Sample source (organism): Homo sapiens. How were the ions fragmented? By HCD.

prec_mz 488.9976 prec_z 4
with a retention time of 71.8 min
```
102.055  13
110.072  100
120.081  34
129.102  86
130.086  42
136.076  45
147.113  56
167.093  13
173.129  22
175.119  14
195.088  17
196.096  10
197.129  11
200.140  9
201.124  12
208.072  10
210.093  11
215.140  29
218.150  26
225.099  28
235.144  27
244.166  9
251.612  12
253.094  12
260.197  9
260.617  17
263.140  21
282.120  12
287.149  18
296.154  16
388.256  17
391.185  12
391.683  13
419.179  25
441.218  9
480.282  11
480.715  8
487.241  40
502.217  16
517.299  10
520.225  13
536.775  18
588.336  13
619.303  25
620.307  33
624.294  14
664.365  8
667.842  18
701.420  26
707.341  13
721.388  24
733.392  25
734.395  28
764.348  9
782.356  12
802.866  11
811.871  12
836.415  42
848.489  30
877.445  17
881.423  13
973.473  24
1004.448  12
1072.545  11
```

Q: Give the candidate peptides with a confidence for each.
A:
1) SHGHTVYVVHDGFEGLAK, almost certain, 99%

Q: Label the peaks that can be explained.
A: 102.06 [imm. E], 110.07 [imm. H], 120.08 [imm. F], 129.10 [y1-H2O], 130.09 [y1-NH3], 136.08 [imm. Y], 147.11 [y1], 167.09 [int. HG-CO], 195.09 [int. HG], 200.14 [y2-H2O], 201.12 [y2-NH3], 210.09 [b4++], 218.15 [y2], 225.10 [b2], 235.14 [int. VY-CO], 251.61 [b5-H2O++], 253.09 [int. HD], 260.62 [b5++], 263.14 [int. VY], 282.12 [b3], 388.26 [y4], 391.19 [a4], 391.68 [b7++], 419.18 [b4], 441.22 [b8++], 487.24 [y9++], 502.22 [b5-H2O], 517.30 [y5], 520.23 [b5], 536.78 [y10++], 664.37 [y6], 667.84 [y12++], 721.39 [y7], 764.35 [b7-H2O], 782.36 [b7], 802.87 [b15-H2O++], 811.87 [b15++], 836.42 [y8], 881.42 [b8], 973.47 [y9], 1072.55 [y10]

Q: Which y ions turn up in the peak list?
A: y1, y2, y4, y5, y6, y7, y8, y9, y10 and y12.

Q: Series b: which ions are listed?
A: b2, b3, b4, b5, b7, b8 and b15.

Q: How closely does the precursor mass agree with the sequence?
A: The theoretical value, m/z 488.9958, yields a relative error of +3.7 ppm.

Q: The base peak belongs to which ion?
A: For m/z 110.072, the assignment is imm. H: the immonium ion of histidine.